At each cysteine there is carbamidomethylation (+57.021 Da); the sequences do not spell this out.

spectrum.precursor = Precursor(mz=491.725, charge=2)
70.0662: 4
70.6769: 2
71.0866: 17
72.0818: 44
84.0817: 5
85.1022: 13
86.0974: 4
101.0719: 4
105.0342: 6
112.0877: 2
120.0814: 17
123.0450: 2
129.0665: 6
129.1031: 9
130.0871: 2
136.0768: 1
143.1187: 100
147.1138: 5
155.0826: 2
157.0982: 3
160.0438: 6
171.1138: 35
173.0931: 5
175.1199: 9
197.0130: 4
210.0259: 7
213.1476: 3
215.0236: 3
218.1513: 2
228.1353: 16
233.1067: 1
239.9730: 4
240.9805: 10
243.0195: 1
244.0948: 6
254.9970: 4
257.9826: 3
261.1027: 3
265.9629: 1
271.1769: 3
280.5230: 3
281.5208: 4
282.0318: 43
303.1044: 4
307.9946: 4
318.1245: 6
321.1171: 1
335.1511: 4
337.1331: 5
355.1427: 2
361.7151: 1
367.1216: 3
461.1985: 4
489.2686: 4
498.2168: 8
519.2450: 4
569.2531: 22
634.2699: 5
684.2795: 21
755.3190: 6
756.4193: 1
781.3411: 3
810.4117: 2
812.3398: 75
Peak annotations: 175.1199: y1 +R, 335.1511: y2 +C, 498.2168: y3 +Y, 569.2531: y4 +A, 684.2795: y5 +D, 755.3190: y6 +A, 812.3398: y7 +G, 171.1138: b2 +AV, 228.1353: b3 +G, 318.1245: y2-NH3, 143.1187: a2, 101.0719: internal-GA-CO, 129.0665: internal-GA, 129.1031: internal-VG-CO, 157.0982: internal-VG, 244.0948: internal-GAD, 72.0818: imm V, 112.0877: imm R-NH3, 136.0768: imm Y
Proposed peptide: AVGADAYCR
Certainty: 99%
Not ruled out: none
Mods: only the fixed ones
Molecular formula: C40H63N13O14S
Share of listed intensity explained: 62%
Bond coverage: 7 of 8
Precursor neutral mass: 981.435 Da
Order not fixed by the main ion series: A1-V2

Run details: Proteins were digested with trypsin. MS used: Q Exactive.